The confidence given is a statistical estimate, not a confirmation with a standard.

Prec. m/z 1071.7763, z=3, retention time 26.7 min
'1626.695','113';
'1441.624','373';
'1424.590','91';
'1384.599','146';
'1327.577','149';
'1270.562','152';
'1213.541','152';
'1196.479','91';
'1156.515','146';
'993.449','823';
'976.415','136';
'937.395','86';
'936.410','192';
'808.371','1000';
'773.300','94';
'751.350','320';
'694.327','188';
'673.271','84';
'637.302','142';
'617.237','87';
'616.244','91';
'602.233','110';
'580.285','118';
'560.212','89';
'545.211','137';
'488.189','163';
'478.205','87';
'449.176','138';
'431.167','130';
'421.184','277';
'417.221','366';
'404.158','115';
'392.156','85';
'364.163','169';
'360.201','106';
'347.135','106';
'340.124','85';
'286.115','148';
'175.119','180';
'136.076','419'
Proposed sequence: GGGGGYGGGGGGYGGQGGGGYGQGGGGGYGQGGGGYGGQR [very strong]
Elemental formula: C131H181N47O50; Calculated monoisotopic mass: 3212.3065 Da; Precursor error: +0.2 ppm; Share of listed intensity explained: 83%; Bond coverage: 19 of 39; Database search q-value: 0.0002; Protein: RRM domain-containing protein (LOC123102010, A0A3B6KAJ8); Residues: 101-140; Species: Triticum aestivum; Neutral mass: 3212.307 Da
Fragment matches: 175.119 is y1, 360.201 is y3, 417.221 is y4, 580.285 is y5, 637.302 is y6, 694.327 is y7, 751.350 is y8, 808.371 is y9, 993.449 is y11, 1156.515 is y12, 1213.541 is y13, 1270.562 is y14, 1327.577 is y15, 1384.599 is y16, 1441.624 is y17, 1626.695 is y19, 286.115 is b5, 449.176 is b6, 1196.479 is b16, 976.415 is y11-NH3, 1424.590 is y17-NH3, 431.167 is b6-H2O, 488.189 is b7-H2O, 545.211 is b8-H2O, 602.233 is b9-H2O, 773.300 is b12-H2O, 421.184 is a6, 136.076 is immonium Y

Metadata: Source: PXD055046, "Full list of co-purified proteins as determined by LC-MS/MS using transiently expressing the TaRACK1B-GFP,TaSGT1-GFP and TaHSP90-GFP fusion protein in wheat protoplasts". The specimen is from Triticum aestivum. GFP-tagged wheat proteins TaRACK1B, TaSGT1 and TaHSP90 were transiently expressed in wheat protoplasts and immunoprecipitated to identify their co-purifying interacting proteins by LC-MS/MS. Each run holds the pull-down of one bait protein. Sample details: material: protoplasts; genotype: transient expression of TaSGT1-GFP; treatment: bait TaSGT1-GFP; time: 16 h after transfection; extract: immunoprecipitation eluate. For digestion, trypsin was used. Fragmentation method: HCD.